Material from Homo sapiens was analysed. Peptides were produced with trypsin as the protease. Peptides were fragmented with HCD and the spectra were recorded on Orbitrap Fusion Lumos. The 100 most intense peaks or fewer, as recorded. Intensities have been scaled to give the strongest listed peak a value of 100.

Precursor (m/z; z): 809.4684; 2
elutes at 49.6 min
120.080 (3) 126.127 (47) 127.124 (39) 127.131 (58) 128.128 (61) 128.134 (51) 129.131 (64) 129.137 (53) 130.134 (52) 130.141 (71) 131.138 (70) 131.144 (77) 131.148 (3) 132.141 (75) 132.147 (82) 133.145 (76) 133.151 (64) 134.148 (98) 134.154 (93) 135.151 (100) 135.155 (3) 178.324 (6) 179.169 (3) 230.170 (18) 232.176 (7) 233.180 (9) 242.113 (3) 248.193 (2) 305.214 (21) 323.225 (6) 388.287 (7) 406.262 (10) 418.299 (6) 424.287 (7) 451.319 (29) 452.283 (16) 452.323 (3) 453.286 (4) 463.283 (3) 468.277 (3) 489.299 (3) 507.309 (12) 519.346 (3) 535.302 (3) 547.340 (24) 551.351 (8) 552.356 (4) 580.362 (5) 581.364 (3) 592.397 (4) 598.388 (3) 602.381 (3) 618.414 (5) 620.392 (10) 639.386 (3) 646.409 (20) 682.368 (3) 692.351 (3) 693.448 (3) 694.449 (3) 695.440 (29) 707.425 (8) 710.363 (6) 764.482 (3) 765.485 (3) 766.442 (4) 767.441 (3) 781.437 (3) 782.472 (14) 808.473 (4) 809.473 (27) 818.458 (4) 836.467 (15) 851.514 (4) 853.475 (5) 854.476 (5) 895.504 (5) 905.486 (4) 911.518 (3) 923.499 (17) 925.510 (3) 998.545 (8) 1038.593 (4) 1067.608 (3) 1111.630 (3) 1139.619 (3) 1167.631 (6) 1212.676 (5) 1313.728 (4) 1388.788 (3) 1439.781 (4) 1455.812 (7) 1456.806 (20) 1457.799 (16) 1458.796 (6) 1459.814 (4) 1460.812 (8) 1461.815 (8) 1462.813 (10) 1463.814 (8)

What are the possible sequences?
[TMTpro]-TITDFREK[TMTpro] (confidence 90%)

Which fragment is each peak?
{"451.319": "y1 +K[TMTpro]", "580.362": "y2 +E", "406.262": "b1 +[TMTpro]-T", "519.346": "b2 +I", "620.392": "b3 +T", "1038.593": "b6 +DFR", "1167.631": "b7 +E", "602.381": "b3-H2O", "592.397": "a3", "809.473": "prec(2+)", "120.080": "Imm-F", "305.214": "whole tag", "126.127": "reporter", "127.124": "reporter", "127.131": "reporter", "128.128": "reporter", "128.134": "reporter", "129.131": "reporter", "129.137": "reporter", "130.134": "reporter", "130.141": "reporter", "131.138": "reporter", "131.144": "reporter", "131.148": "reporter", "132.141": "reporter", "132.147": "reporter", "133.145": "reporter", "133.151": "reporter", "134.148": "reporter", "134.154": "reporter", "135.151": "reporter", "135.155": "reporter", "452.323": "y1+i", "581.364": "y2+i"}

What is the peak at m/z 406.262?
m/z 406.262 = b1; the first residue (T), charge 1+.